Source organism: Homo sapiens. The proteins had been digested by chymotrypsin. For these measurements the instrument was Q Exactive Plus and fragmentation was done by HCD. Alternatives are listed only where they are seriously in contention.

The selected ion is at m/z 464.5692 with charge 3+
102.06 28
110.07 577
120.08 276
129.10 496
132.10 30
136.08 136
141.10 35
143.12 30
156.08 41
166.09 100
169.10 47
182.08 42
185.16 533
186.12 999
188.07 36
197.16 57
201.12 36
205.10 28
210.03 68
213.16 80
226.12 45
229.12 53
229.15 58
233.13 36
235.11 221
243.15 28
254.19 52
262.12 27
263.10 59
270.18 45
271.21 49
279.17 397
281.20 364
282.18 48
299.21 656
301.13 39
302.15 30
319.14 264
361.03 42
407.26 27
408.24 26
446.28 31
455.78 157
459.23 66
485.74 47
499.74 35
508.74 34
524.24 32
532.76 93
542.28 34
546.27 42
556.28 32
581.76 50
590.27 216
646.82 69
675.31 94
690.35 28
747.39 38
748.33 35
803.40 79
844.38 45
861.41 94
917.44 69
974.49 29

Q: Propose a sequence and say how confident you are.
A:
1. VIDFNKENIHY (confident, 99%)

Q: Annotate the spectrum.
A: 182.08 = y1 +Y | 319.14 = y2 +H | 546.27 = y4 +NI | 675.31 = y5 +E | 803.40 = y6 +K | 917.44 = y7 +N | 459.23 = y7 2+ | 532.76 = y8 2+ +F | 590.27 = y9 2+ +D | 646.82 = y10 2+ +I | 213.16 = b2 +VI | 301.13 = y2-H2O | 524.24 = y8-NH3 2+ | 581.76 = y9-NH3 2+ | 185.16 = a2 | 102.06 = immonium E | 110.07 = immonium H | 120.08 = immonium F | 136.08 = immonium Y